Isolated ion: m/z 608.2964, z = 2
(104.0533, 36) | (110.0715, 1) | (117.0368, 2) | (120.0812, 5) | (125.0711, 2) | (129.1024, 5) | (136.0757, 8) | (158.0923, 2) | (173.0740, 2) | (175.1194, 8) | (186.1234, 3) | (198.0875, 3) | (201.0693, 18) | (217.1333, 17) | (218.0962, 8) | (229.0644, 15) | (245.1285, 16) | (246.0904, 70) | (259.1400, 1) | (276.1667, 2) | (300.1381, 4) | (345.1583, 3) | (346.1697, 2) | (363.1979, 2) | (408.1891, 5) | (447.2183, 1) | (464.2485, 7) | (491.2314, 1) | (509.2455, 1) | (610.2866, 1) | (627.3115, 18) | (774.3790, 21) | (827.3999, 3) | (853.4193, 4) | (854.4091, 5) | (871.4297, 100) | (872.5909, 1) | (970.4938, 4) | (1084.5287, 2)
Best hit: MNVPFYTSTR - near certain, 99%
Mods: none
Elemental formula: C54H82N14O16S
Error: +2.3 ppm
Backbone bonds with an ion: 9 of 9
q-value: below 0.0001
Interpreted peaks: 104.0533 imm(M) | 120.0812 imm(F) | 136.0757 imm(Y) | 158.0923 y1-17 | 175.1194 y1 | 217.1333 int(PF-28) | 218.0962 a2 | 229.0644 b2-17 | 245.1285 int(PF) | 246.0904 b2 | 259.1400 y2-17 | 276.1667 y2 | 345.1583 b3 | 346.1697 y3-17 | 363.1979 y3 | 408.1891 int(PFY) | 447.2183 y4-17 | 464.2485 y4 | 610.2866 y5-17 | 627.3115 y5 | 774.3790 y6 | 853.4193 y7-18 | 854.4091 y7-17 | 871.4297 y7 | 970.4938 y8 | 1084.5287 y9

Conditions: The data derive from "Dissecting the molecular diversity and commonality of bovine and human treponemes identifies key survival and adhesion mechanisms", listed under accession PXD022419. Recorded for this sample: material: cell pellet. Proteins were proteolysed with trypsin. The experiment used Q Exactive as its mass spectrometer.